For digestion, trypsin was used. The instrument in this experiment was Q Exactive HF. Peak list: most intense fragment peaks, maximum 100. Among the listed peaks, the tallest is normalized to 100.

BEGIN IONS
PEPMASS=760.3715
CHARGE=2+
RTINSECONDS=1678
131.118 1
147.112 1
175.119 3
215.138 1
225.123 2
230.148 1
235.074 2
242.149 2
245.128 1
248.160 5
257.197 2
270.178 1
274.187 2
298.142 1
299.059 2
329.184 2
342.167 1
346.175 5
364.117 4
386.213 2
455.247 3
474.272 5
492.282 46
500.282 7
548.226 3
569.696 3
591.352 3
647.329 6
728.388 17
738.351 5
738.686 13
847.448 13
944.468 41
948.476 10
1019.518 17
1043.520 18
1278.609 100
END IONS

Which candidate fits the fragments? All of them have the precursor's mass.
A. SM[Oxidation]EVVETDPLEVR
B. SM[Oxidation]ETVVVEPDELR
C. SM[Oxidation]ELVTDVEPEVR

C (SM[Oxidation]ELVTDVEPEVR).

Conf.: 95%
Fragment annotation: y1 (175.119); y2 (274.187); y4 (500.282); y6 (728.388); y8 (944.468); b2 (235.074); b3 (364.117)